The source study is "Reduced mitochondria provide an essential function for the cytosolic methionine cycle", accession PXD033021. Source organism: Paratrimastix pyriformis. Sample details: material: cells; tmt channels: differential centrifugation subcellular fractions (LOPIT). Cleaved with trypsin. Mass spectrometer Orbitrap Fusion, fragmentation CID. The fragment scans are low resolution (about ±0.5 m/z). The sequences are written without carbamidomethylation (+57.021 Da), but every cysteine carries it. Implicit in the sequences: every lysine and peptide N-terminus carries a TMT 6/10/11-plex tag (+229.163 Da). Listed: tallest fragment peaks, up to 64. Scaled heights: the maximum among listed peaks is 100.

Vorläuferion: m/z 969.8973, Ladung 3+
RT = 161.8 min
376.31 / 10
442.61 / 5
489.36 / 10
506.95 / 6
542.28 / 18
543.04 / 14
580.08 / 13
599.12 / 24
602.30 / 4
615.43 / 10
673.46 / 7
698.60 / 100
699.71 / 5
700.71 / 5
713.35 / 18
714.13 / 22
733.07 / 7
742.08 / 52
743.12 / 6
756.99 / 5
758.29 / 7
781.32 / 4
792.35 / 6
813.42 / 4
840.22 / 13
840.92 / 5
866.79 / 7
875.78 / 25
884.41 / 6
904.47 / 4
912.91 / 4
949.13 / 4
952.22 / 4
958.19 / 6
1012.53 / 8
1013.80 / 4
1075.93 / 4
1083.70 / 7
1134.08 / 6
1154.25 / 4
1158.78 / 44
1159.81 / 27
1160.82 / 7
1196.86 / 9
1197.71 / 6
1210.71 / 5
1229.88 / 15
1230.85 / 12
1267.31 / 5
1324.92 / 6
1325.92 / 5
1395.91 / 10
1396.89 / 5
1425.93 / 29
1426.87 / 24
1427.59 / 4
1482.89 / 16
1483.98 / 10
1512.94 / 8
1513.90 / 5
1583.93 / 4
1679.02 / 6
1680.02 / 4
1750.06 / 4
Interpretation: LQQTLAQALQASPVAPECVALLK - high
Mods: only the fixed ones | Theoretical neutral mass: 2906.6669 Da | Precursor error: +1.1 ppm | Matched intensity: 75% | Protein: Membrane-associated apoptosis protein (PAPYR_1946, A0ABQ8UUG7) | Location: 669-691 | Species: Paratrimastix pyriformis | Measured neutral mass: 2906.670 Da | Residues whose order the peaks leave open: L1-A8, P13-V14, P16-V19, A20-L21
Annotation:
- 376.31: y1 +K
- 489.36: y2 +L
- 673.46: y4 +AL
- 1158.78: y8
- 580.08: y8++
- 1229.88: y9 +A
- 615.43: y9++
- 1425.93: y11 +PV
- 713.35: y11++
- 1512.94: y12 +S
- 756.99: y12++
- 1583.93: y13 +A
- 1083.70: b8
- 1196.86: b9 +L
- 599.12: b9++
- 1324.92: b10 +Q
- 1395.91: b11 +A
- 698.60: b11++
- 1482.89: b12 +S
- 742.08: b12++
- 1679.02: b14 +PV
- 840.22: b14++
- 1750.06: b15 +A
- 875.78: b15++
- 733.07: b12-H2O++
- 1012.53: y17++ or b7
- 1159.81: y8 13C
- 1197.71: b9 13C
- 1230.85: y9 13C
- 1325.92: b10 13C
- 1396.89: b11 13C
- 1426.87: y11 13C
- 1483.98: b12 13C
- 1513.90: y12 13C
- 1680.02: b14 13C